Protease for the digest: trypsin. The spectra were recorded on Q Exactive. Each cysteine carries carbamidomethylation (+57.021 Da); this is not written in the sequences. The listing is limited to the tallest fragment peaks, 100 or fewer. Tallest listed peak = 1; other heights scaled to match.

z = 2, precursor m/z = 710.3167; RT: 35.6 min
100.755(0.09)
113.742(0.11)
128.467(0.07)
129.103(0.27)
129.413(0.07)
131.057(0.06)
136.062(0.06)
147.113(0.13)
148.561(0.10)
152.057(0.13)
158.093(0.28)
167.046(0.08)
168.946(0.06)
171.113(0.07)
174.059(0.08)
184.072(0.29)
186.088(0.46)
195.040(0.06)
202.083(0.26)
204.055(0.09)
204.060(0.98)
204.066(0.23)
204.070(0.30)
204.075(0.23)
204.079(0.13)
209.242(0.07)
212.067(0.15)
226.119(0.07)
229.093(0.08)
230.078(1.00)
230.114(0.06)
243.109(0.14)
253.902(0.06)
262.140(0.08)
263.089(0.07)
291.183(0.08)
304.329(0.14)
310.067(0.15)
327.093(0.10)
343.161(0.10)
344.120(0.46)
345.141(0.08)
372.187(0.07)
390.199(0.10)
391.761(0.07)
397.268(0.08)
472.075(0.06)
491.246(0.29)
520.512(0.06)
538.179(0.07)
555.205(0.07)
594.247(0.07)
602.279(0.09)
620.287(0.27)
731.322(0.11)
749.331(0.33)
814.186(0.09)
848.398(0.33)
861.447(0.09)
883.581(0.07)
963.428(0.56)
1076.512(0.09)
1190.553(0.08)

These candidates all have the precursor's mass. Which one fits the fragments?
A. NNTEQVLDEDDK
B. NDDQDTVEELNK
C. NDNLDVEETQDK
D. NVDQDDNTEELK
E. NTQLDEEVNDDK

Candidate C, NDNLDVEETQDK. How many b and y ions match? 3 for A, 3 for B, 12 for C, 3 for D and 2 for E.

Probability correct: 99%
Explained peaks:
  129.103 y1-H2O
  147.113 y1
  202.083 a2
  212.067 b2-H2O
  230.078 b2
  230.114 internal TQ
  262.140 y2
  327.093 b3-NH3
  343.161 internal DNL
  344.120 b3
  345.141 internal TQD
  372.187 y3-H2O
  390.199 y3
  491.246 y4
  555.205 b5-NH3
  602.279 y5-H2O
  620.287 y5
  731.322 y6-H2O
  749.331 y6
  848.398 y7
  963.428 y8
  1076.512 y9
  1190.553 y10